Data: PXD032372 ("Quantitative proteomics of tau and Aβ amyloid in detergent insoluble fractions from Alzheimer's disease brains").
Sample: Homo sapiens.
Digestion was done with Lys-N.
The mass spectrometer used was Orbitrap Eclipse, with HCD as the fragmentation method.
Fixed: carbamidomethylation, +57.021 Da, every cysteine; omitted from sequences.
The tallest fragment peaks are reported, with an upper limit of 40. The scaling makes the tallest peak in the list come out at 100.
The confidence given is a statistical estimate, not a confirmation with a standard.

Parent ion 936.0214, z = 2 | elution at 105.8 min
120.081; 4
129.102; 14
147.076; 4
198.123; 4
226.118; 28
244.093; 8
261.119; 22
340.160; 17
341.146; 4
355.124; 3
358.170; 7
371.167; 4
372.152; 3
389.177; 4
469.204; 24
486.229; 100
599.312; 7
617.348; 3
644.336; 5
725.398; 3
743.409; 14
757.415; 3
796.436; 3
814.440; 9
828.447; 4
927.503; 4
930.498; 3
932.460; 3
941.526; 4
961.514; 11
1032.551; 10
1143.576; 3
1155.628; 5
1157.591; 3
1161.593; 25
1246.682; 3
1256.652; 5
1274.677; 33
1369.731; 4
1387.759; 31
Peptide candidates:
1) KSLADELALVDVLEDKL (highly likely, 90%)
Theoretical neutral mass: 1870.0299 Da
Bond coverage: 6 of 16
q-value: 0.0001
Protein: L-lactate dehydrogenase B chain (LDHB, P07195)
Residues: 43-59
Taxon: Homo sapiens
Observed mass: 1870.028 Da
Stretches of unproven order: K1-E6, V10-D11, L13-L17
What each peak is:
- 198.123: b2-H2O+
- 617.348: y5+
- 644.336: b6+
- 757.415: b7+
- 828.447: b8+
- 927.503: precursor-NH3++
- 930.498: y8+
- 941.526: b9+
- 1155.628: b11+